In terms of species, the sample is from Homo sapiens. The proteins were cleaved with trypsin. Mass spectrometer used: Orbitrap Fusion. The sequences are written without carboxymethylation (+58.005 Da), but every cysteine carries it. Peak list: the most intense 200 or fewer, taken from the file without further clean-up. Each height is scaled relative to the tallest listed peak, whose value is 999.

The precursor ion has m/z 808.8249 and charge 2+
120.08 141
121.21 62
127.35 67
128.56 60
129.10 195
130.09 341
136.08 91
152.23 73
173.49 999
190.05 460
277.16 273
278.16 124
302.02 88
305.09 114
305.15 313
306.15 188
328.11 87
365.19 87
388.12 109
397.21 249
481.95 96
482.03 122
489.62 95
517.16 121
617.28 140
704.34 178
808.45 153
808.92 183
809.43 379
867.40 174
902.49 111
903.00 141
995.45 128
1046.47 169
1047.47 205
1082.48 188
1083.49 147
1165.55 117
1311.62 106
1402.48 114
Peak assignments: 397.21 [y3 +SYK] | 617.28 [y5 +GY] | 704.34 [y6 +S] | 867.40 [y7 +Y] | 995.45 [y8 +Q] | 1082.48 [y9 +S] | 190.05 [b1 +(+42.01)-M(+15.99)] | 305.09 [b2 +D] | 129.10 [y1-H2O] | 130.09 [y1-NH3] | 388.12 [b3-H2O] | 517.16 [b4-H2O] | 136.08 [imm. Y] | 1083.49 [y9 isotope]
Proposed peptide: (+42.01)-M(+15.99)DTESQYSGYSYK [99%]
PTMs: acetylation on the N-terminus and oxidation on M1; Error: +0.3 ppm; Explained intensity: 37%; Bond coverage: 8 of 12; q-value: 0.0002; Protein's organism: Homo sapiens; Observed mass: 1615.635 Da; Order not fixed by the main ion series: T3-E4, G9-Y10, S11-K13